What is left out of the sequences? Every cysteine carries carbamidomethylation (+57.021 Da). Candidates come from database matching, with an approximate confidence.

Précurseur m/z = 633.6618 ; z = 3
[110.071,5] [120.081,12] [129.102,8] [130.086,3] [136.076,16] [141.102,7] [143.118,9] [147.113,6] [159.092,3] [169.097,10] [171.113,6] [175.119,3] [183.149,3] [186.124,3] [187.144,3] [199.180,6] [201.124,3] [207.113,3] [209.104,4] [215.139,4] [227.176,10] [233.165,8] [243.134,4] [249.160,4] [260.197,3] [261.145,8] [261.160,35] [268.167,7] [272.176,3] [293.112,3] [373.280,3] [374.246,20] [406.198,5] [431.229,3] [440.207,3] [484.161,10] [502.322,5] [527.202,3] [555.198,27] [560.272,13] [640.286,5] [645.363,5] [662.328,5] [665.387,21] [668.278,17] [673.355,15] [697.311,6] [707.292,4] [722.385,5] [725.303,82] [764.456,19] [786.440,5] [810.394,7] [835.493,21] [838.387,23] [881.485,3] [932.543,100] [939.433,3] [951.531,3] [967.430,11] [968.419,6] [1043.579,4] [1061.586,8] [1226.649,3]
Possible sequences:
1. HACDALGLEPAVYELLK | very high, 99%
Chemical formula: C85H135N21O26S
Theoretical neutral mass: 1897.9608 Da
Precursor mass error: +1.5 ppm
Cleavages seen: 14 of 16
Residues whose order the peaks leave open: H1-A2, C3-D4
Fragment ions:
ion	m/z
immonium H	110.071
y1-H2O	129.102
y1-NH3	130.086
immonium Y	136.076
internal-PA-CO	141.102
internal-LG-CO	143.118
y1	147.113
internal-PA	169.097
internal-LG	171.113
y3++	187.144
internal-LL-CO	199.180
b2	209.104
internal-LE-CO	215.139
internal-LL	227.176
internal-LE	243.134
y2	260.197
internal-PAV	268.167
internal-YE	293.112
y3	373.280
internal-YEL	406.198
internal-PAVY	431.229
b4	484.161
y4	502.322
a5	527.202
b5	555.198
internal-PAVYE	560.272
a6	640.286
y5	665.387
b6	668.278
internal-PAVYEL	673.355
a7	697.311
b7-H2O	707.292
b7	725.303
y6	764.456
a8	810.394
y7	835.493
b8	838.387
y8	932.543
a9	939.433
b9	967.430
y9-H2O	1043.579
y9	1061.586

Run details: Proteins were cut into peptides with trypsin. The experiment used Orbitrap Exploris 480 as its mass spectrometer.